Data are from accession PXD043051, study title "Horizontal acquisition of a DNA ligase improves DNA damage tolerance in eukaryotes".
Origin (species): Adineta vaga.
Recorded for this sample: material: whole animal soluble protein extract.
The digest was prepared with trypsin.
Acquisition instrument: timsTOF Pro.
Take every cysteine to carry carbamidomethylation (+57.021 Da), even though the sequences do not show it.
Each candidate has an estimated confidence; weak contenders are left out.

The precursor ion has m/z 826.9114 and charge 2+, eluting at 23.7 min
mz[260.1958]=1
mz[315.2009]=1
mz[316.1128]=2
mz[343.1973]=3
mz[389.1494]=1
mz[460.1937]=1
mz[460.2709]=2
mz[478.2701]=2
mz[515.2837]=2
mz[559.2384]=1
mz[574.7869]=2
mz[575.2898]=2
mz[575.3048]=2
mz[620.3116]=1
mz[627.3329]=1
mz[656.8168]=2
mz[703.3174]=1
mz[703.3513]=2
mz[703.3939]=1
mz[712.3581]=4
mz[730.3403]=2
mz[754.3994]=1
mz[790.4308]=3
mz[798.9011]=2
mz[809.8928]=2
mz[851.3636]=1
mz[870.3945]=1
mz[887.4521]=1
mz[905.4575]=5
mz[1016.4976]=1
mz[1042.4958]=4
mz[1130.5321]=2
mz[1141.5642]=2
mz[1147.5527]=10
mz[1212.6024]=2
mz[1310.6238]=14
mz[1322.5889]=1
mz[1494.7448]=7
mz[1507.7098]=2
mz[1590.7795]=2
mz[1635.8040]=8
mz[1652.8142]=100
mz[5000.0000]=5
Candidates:
1. GTALYNQDSKDEALK: 0.99
Mods: none; Elemental formula: C70H113N19O27; Monoisotopic mass: 1651.8053 Da; Bonds covered: 12 of 14; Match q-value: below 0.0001; Measured neutral mass: 1651.808 Da; Stretches of unproven order: G1-T2, L14-K15
Assigned peaks:
mz[260.1958]=1 = y2
mz[315.2009]=1 = a4
mz[316.1128]=2 = DEA internal
mz[343.1973]=3 = b4
mz[389.1494]=1 = unknown
mz[460.1937]=1 = unknown
mz[460.2709]=2 = y4
mz[478.2701]=2 = unknown
mz[515.2837]=2 = unknown
mz[559.2384]=1 = unknown
mz[574.7869]=2 = unknown
mz[575.2898]=2 = unknown
mz[575.3048]=2 = y5
mz[620.3116]=1 = b6
mz[627.3329]=1 = unknown
mz[656.8168]=2 = unknown
mz[703.3174]=1 = unknown
mz[703.3513]=2 = y12-H2O++
mz[703.3939]=1 = y6
mz[712.3581]=4 = y12++
mz[730.3403]=2 = unknown
mz[754.3994]=1 = unknown
mz[790.4308]=3 = y7
mz[798.9011]=2 = unknown
mz[809.8928]=2 = unknown
mz[851.3636]=1 = unknown
mz[870.3945]=1 = unknown
mz[887.4521]=1 = y8-H2O
mz[905.4575]=5 = y8
mz[1016.4976]=1 = y9-NH3
mz[1042.4958]=4 = unknown
mz[1130.5321]=2 = y10-NH3
mz[1141.5642]=2 = unknown
mz[1147.5527]=10 = y10
mz[1212.6024]=2 = unknown
mz[1310.6238]=14 = y11
mz[1322.5889]=1 = b12
mz[1494.7448]=7 = y13
mz[1507.7098]=2 = unknown
mz[1590.7795]=2 = unknown
mz[1635.8040]=8 = unknown
mz[1652.8142]=100 = prec
mz[5000.0000]=5 = unknown